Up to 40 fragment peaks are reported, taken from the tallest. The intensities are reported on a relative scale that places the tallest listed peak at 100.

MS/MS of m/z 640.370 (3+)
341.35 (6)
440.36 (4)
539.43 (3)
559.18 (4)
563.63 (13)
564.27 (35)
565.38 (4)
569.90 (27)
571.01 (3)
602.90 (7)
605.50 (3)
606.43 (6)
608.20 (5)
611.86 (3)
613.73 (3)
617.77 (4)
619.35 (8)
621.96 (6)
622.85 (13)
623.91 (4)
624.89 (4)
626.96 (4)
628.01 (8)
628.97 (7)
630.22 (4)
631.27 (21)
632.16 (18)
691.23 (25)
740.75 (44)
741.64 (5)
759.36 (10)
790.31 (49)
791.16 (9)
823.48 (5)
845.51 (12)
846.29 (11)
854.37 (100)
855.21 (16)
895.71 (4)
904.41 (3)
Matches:
1. LVQVVTNEHPSLLVDKK 0.90
Mods: none
Molecular formula: C86H147N23O26
Monoisotopic mass: 1918.0888 Da
Intensity explained: 54%
Protein match: Translocase of chloroplast (SELMODRAFT_178526, D8SC25)
Protein's organism: Selaginella moellendorffii
Neutral mass: 1918.088 Da
Residues whose order the peaks leave open: L1-V2, T6-K17
Ion assignments:
691.23,y12^2
740.75,y13^2
790.31,y14^2
854.37,y15^2
569.90,y15^3
341.35,b3
440.36,b4
539.43,b5
631.27,y11-18^2

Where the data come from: This one is from Selaginella moellendorffii. Sample details: run type: fraction series; material: green tissue; extract: native protein extract, size exclusion chromatography; fraction: SEC fraction 04. The proteins were cleaved with trypsin. Tandem mass spectra were obtained on Orbitrap Fusion Lumos. Low-resolution MS/MS; allow 0.5 m/z on fragment masses.